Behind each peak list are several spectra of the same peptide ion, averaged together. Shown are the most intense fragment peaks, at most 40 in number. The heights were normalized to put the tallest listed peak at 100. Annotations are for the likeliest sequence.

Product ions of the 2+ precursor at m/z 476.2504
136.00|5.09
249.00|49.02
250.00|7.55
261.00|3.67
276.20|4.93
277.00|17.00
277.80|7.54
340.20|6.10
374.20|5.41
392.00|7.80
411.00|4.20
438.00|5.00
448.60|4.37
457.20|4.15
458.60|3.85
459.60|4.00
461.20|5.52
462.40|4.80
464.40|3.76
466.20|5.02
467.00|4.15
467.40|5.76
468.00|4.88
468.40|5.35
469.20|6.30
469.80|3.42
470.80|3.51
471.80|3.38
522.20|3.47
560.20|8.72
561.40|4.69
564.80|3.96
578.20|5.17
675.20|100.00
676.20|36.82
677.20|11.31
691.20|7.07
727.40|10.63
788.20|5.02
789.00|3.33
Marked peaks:
261.00 y2+
374.20 y3+
560.20 y4+
675.20 y5+
277.00 b2+
392.00 b3+
578.20 b4+
691.20 b5+
249.00 a2+
676.20 y5+ M+1
Assignment: YLDWINK
Probability correct: 0.98
Close rivals: none in contention
Modified residues: none; Formula: C46H66N10O12; Calculated monoisotopic mass: 950.4862 Da; Share of listed intensity explained: 61%; Bonds covered: 4 of 6

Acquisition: Species of origin: Danio rerio. The data were collected using CID fragmentation. Fragment tolerance: 0.5 m/z.